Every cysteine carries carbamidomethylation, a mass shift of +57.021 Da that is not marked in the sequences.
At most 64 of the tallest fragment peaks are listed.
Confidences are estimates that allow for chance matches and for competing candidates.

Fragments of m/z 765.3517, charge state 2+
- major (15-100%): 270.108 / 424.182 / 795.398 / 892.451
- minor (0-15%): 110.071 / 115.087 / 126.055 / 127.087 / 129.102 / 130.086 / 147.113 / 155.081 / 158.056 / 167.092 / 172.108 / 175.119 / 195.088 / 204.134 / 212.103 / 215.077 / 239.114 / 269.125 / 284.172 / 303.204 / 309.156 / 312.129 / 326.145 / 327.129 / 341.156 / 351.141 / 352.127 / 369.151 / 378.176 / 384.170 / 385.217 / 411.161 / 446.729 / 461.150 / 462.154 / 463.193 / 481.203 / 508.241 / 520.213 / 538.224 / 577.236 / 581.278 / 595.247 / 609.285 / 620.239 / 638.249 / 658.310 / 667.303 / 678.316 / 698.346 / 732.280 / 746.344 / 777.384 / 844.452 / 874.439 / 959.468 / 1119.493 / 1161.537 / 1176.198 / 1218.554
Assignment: (carb)-GGGPGPGDPPPSETHK (confident, 99%)
Mods: carbamylation on the N-terminus | Formula: C64H96N20O24 | Monoisotopic mass: 1528.6906 Da | Share of listed intensity explained: 76% | Bonds covered: 10 of 15 | Organism: Homo sapiens | Observed mass: 1528.689 Da
Marked peaks: [(110.071, "imm. H"), (127.087, "int GP-CO"), (129.102, "y1-H2O"), (130.086, "y1-NH3"), (147.113, "y1"), (155.081, "int GP"), (158.056, "b2"), (212.103, "int GGP"), (215.077, "b3"), (239.114, "int TH"), (269.125, "int GGPG"), (270.108, "int PGD"), (284.172, "y2"), (309.156, "int GPGP"), (312.129, "b4"), (327.129, "int GPGD"), (341.156, "a5"), (351.141, "b5-H2O"), (369.151, "b5"), (385.217, "y3"), (424.182, "int PGPGD"), (446.729, "y8²⁺"), (508.241, "int PPPSE"), (581.278, "y11²⁺"), (609.285, "int PPPSET"), (620.239, "b8-H2O"), (638.249, "b8"), (658.310, "y13²⁺"), (678.316, "y14-NH3²⁺"), (698.346, "y6"), (777.384, "y7-H2O"), (795.398, "y7"), (874.439, "y8-H2O"), (892.451, "y8"), (1161.537, "y11")]

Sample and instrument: The sample was sourced from Homo sapiens. Recorded for this sample: clinical group: histologically normal; time: adult; material: prostate; extract: basic reversed-phase peptide fractionation; method: basic reversed-phase fractionation, LTQ Orbitrap Elite; fraction: 09. Digestion protease: trypsin. Fragmentation mode: HCD.